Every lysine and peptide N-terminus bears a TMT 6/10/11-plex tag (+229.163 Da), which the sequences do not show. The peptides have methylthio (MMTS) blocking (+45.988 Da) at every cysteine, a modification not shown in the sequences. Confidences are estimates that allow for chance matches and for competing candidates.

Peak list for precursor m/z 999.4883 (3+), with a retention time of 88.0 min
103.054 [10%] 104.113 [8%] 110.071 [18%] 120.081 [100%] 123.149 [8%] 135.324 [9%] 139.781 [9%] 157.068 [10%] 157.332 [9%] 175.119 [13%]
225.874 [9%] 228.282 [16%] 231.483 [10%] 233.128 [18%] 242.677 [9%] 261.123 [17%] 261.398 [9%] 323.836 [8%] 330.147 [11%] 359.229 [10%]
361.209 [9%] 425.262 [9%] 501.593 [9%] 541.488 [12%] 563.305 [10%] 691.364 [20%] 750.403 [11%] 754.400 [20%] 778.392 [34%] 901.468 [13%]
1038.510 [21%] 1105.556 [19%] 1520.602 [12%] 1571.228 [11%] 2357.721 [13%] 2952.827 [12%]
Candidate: MTTQSPYFNFSNMLGFFPMTIHR
Est. probability: 0.90
Intensity explained: 63%
Cleavages seen: 10 of 22
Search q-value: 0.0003
Order not shown by the fragments: P6-Y7, F8-L14, G15-F16, P18-T20, I21-H22
Peaks accounted for:
ion	m/z
immonium H	110.071
immonium F	120.081
y1	175.119
internal PY-CO	233.128
internal PY	261.123
internal PMT	330.147
b1	361.209
y3	425.262
b3	563.305
b4	691.364
a5	750.403
y6	754.400
b5	778.392
y7	901.468
b7	1038.510
y9	1105.556

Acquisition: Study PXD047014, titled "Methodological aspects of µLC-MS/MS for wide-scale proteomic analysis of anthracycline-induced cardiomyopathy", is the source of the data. Species: Oryctolagus cuniculus. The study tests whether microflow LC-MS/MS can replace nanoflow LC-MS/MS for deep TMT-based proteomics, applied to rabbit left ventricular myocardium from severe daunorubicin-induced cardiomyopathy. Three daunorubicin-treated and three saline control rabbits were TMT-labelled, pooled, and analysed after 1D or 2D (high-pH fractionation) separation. Experimental condition: strain: New Zealand White; material: left ventricular myocardium; tmt channels: daunorubicin-treated and saline control, 3 animals each. Digest: trypsin. Note that the data were acquired on Q Exactive with HCD fragmentation.